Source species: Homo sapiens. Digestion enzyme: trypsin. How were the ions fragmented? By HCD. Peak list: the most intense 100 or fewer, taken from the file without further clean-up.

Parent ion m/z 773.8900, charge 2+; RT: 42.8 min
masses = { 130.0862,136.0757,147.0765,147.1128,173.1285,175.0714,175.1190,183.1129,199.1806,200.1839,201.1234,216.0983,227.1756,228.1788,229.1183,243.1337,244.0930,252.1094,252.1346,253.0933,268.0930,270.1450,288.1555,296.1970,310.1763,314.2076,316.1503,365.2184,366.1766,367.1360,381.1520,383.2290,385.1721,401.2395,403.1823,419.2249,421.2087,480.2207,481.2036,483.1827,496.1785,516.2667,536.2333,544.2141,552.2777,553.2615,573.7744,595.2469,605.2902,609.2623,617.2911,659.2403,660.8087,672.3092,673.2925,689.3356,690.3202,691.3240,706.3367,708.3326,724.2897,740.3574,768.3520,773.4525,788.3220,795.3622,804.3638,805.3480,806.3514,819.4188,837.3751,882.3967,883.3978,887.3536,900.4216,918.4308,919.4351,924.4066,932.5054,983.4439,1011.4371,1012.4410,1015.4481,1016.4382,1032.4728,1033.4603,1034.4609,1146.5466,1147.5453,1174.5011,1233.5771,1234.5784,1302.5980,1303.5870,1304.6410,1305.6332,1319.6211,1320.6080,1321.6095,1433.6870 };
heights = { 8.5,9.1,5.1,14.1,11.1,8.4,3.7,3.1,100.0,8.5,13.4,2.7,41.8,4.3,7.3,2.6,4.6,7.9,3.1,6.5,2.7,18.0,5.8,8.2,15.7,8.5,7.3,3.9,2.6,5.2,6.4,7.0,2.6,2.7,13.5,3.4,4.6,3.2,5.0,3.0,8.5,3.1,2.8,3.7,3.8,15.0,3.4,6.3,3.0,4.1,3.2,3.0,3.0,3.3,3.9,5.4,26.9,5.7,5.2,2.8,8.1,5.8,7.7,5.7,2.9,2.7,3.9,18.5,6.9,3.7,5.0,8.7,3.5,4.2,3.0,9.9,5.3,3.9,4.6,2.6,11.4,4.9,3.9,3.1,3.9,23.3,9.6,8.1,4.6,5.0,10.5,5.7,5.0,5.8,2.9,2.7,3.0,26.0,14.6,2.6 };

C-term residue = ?
Lysine, written K.

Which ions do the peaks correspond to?
147.1128 -> y1 +K; 310.1763 -> y2 +Y; 553.2615 -> y4 +NQ(deam); 690.3202 -> y5 +H; 805.3480 -> y6 +D; 918.4308 -> y7 +I; 1033.4603 -> y8 +D; 1146.5466 -> y9 +L; 573.7744 -> y9^2; 1233.5771 -> y10 +S; 617.2911 -> y10^2; 1320.6080 -> y11 +S; 660.8087 -> y11^2; 1433.6870 -> y12 +L; 227.1756 -> b2 +LL; 314.2076 -> b3 +S; 401.2395 -> b4 +S; 130.0862 -> y1-NH3; 421.2087 -> y3-H2O; 536.2333 -> y4-NH3; 673.2925 -> y5-NH3; 788.3220 -> y6-NH3; 900.4216 -> y7-H2O; 1015.4481 -> y8-H2O; 1016.4382 -> y8-NH3; 1302.5980 -> y11-H2O; 1303.5870 -> y11-NH3; 296.1970 -> b3-H2O; 383.2290 -> b4-H2O; 199.1806 -> a2; 147.0765 -> SS-CO internal; 173.1285 -> LS-CO internal; 175.0714 -> SS internal; 183.1129 -> LS-H2O internal; 201.1234 -> LS internal; 216.0983 -> NQ(deam)-CO internal; 229.1183 -> LD internal; 244.0930 -> NQ(deam) internal; 252.1094 -> HN internal; 253.0933 -> DH internal; 270.1450 -> LSS-H2O internal; 288.1555 -> LSS internal; 316.1503 -> SLD internal; 366.1766 -> IDH internal; 367.1360 -> DHN internal; 381.1520 -> HNQ(deam) internal; 403.1823 -> SSLD internal; 480.2207 -> IDHN internal; 481.2036 -> DIDH internal; 496.1785 -> DHNQ(deam) internal; 544.2141 -> HNQ(deam)Y internal; 136.0757 -> immonium Y; 200.1839 -> a2 13C; 228.1788 -> b2 13C; 691.3240 -> y5 13C; 806.3514 -> y6 13C; 919.4351 -> y7 13C; 1034.4609 -> y8 13C; 1147.5453 -> y9 13C; 1234.5784 -> y10 13C; 1321.6095 -> y11 13C

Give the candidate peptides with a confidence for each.
LLSSLDIDHNQ(deam)YK
Estimated probability: 0.95

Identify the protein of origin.
Myosin-6 (MYH6, P13533), residues 747 to 759 (shared; other genes: 1).

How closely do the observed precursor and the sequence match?
That is an error of -1.3 ppm, since the calculated m/z is 773.8910.

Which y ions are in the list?
y1, y2, y4, y5, y6, y7, y8, y9, y10, y11 and y12.

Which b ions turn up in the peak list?
b2, b3 and b4.